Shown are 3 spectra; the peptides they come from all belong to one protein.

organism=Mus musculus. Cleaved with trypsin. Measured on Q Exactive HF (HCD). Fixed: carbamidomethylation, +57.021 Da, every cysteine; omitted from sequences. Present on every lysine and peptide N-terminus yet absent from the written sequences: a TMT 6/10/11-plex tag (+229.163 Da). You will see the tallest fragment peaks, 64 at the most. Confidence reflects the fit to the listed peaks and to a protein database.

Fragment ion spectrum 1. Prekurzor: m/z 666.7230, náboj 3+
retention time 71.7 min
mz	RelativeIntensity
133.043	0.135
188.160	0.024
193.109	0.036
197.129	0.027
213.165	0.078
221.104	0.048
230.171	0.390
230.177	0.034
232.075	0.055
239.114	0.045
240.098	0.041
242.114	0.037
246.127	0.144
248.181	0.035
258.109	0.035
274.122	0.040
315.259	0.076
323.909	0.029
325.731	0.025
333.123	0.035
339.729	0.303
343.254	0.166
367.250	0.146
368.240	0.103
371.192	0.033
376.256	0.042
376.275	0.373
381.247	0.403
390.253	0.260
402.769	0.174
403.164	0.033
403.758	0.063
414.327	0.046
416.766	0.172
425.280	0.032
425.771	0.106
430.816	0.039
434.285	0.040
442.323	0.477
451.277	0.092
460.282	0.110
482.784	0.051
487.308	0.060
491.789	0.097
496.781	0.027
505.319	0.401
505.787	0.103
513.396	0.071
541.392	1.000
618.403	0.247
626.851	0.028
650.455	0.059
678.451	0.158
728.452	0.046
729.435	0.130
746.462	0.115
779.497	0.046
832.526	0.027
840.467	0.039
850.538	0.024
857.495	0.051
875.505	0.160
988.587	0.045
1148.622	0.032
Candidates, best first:
* IVVHTACIEQLEK [0.99]
Assignments: b3+ at 541.392, b2+ at 442.323, b5-H2O++ at 381.247, y2+ at 505.319, cleaved tag at 230.171, y1+ at 376.275, b4++ at 339.729, b5++ at 390.253, y3+ at 618.403, b6-H2O++ at 416.766, b1+ at 343.254, y5+ at 875.505, b4+ at 678.451, internal CI-CO at 246.127, C(cam) immonium at 133.043, y4-NH3+ at 729.435, y4+ at 746.462, b6++ at 425.771, b7++ at 505.787, a1+ at 315.259, a3+ at 513.396, y2-H2O+ at 487.308, a4+ at 650.455, internal AC at 232.075, y5-H2O+ at 857.495, internal HT-H2O at 221.104, a2+ at 414.327, b5+ at 779.497, y4-H2O+ at 728.452, y6+ at 988.587, internal HT at 239.114, internal EQ-H2O at 240.098, internal CI at 274.122, internal EQ at 258.109, internal TAC at 333.123, internal CIE at 403.164, internal IEQ at 371.192, y7+ at 1148.622, b9++ at 626.851, b7-H2O++ at 496.781, b6-H2O+ at 832.526, b6+ at 850.538

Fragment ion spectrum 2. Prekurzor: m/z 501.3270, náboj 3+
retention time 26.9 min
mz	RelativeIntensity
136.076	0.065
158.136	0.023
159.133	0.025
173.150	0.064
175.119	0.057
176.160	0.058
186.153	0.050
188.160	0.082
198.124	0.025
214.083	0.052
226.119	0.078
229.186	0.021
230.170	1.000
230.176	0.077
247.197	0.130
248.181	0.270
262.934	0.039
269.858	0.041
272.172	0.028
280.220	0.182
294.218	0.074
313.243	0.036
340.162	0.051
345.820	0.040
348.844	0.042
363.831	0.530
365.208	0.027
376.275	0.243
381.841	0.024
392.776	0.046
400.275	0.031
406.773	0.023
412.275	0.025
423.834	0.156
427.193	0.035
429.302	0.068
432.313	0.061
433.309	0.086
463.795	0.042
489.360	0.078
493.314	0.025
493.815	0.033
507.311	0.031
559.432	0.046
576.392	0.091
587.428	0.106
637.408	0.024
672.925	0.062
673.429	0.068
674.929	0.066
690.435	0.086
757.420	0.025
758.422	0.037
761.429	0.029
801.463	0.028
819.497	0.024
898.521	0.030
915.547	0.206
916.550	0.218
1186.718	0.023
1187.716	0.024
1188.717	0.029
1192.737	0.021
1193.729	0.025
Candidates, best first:
* KPQNSLK [0.99]
Assignments: cleaved tag at 230.170, y1+ at 376.275, y6+ iso1 at 916.550, y6+ at 915.547, b1+ at 587.428, y3+ at 576.392, y4+ at 690.435, y2+ at 489.360, b1++ at 294.218, a1+ at 559.432, b4++ at 463.795, b5++ at 507.311, y6-NH3+ at 898.521, y5-NH3+ at 801.463, b3++ at 406.773

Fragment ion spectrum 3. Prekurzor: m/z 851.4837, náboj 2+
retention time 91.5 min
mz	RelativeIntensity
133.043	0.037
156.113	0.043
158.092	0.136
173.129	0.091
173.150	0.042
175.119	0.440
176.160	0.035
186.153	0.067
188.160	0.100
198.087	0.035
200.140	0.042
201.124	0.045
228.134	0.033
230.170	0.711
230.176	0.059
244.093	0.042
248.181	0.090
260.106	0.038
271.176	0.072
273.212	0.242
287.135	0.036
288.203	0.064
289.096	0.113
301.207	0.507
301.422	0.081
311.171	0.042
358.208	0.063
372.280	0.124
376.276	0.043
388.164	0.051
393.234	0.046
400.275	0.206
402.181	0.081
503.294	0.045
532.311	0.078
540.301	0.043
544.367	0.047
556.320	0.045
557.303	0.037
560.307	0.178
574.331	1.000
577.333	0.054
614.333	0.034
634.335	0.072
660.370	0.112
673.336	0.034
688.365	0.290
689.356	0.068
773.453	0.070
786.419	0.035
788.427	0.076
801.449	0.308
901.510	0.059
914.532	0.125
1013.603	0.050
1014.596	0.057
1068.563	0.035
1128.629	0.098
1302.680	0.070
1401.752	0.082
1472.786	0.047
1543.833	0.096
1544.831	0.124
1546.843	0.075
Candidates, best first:
* AVCQLLVDAGASLR [0.99]
Assignments: y6+ at 574.331, cleaved tag at 230.170, b1+ at 301.207, y1+ at 175.119, b5+ at 801.449, b4+ at 688.365, a1+ at 273.212, b2+ at 400.275, b3+ at 560.307, y1-NH3+ at 158.092, b6+ at 914.532, a2+ at 372.280, internal CQ at 289.096, a4+ at 660.370, b8+ at 1128.629, internal SL-CO at 173.129, y13+ at 1401.752, internal CQL at 402.181, a3+ at 532.311, y8+ at 788.427, y2-NH3+ at 271.176, a5+ at 773.453, y12+ at 1302.680, y7+ at 689.356, y2+ at 288.203, y3-NH3+ at 358.208, y9+ at 901.510, y10+ at 1014.596, internal VCQ at 388.164, b7+ at 1013.603, internal SL at 201.124, y6-H2O+ at 556.320, y5+ at 503.294, internal DAG at 244.093, internal VC at 260.106, C(cam) immonium at 133.043, y6-NH3+ at 557.303, internal AGAS at 287.135

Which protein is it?
Diacylglycerol kinase iota (Dgki, D3YWQ0).

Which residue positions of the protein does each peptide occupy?
IVVHTACIEQLEK (210-222), KPQNSLK (324-330), AVCQLLVDAGASLR (994-1007).

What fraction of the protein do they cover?
34 of its 1050 residues (3%).